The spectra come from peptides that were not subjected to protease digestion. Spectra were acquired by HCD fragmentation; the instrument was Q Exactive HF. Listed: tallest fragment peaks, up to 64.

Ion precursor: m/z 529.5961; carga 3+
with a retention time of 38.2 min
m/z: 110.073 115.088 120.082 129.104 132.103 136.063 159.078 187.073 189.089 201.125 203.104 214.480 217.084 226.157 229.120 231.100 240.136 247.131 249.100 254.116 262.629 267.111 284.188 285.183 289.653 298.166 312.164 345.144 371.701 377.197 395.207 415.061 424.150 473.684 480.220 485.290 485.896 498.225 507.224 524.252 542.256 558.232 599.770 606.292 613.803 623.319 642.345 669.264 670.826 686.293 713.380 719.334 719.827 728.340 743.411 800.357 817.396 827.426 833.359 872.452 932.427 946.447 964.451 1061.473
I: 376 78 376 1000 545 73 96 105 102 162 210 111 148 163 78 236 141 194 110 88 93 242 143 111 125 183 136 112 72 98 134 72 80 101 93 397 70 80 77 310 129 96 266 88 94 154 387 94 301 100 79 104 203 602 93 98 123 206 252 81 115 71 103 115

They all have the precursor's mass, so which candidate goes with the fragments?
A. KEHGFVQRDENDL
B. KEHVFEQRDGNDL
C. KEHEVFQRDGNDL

C, which is KEHEVFQRDGNDL.

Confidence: secure
Annotation: 110.073: H immonium; 120.082: F immonium; 132.103: y1+; 229.120: y2-H2O+; 240.136: b2-H2O+; 247.131: y2+; 249.100: internal EH-H2O; 254.116: b4-NH3++; 262.629: b4++; 267.111: internal EH; 312.164: b5++; 377.197: b3-H2O+; 395.207: b3+; 507.224: b4-NH3+; 524.252: b4+; 606.292: b5-NH3+; 613.803: b10++; 623.319: b5+; 670.826: b11++; 719.334: b12-H2O++; 719.827: b12-NH3++; 728.340: b12++; 800.357: y7-NH3+; 946.447: y8-H2O+; 964.451: y8+